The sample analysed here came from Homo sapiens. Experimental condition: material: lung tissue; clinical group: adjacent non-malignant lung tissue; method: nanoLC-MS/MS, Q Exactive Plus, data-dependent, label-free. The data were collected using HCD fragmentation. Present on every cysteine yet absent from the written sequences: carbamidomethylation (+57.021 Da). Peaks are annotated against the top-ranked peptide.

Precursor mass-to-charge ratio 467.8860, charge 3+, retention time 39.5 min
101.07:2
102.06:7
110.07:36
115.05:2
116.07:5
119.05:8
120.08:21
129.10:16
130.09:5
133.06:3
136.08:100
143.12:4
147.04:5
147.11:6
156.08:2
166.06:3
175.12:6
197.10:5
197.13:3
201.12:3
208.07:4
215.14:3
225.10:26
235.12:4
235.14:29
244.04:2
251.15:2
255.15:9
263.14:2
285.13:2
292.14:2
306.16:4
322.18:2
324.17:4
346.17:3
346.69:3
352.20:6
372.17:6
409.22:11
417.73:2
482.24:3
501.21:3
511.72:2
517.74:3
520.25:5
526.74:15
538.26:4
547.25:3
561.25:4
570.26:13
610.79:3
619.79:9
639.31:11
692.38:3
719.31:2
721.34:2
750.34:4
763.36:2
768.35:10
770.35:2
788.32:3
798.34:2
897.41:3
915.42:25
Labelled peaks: 255.15 -> y2 +HV; 352.20 -> y3 +P; 409.22 -> y4 +G; 538.26 -> y5 +E; 639.31 -> y6 +T; 768.35 -> y7 +E; 915.42 -> y8 +F; 526.74 -> y9++ +H; 570.26 -> y10++ +S; 619.79 -> y11++ +V; 263.14 -> b2 +YV; 520.25 -> y5-H2O; 750.34 -> y7-H2O; 897.41 -> y8-H2O; 517.74 -> y9-H2O++; 561.25 -> y10-H2O++; 610.79 -> y11-H2O++; 235.14 -> a2; 322.18 -> a3; 197.10 -> internal SH-CO; 225.10 -> internal SH; 235.12 -> internal PH; 285.13 -> internal HF; 292.14 -> internal GPH; 306.16 -> internal VSH-H2O; 324.17 -> internal VSH; 372.17 -> internal SHF; 501.21 -> internal SHFE; 102.06 -> imm E; 110.07 -> imm H; 120.08 -> imm F; 136.08 -> imm Y
Candidates, best first:
#1 YVSHFETEGPHV - 0.99
Modified residues: none | Precursor mass error: +0.1 ppm | Intensity explained: 76% | Bond coverage: 10 of 11 | Observed mass: 1400.636 Da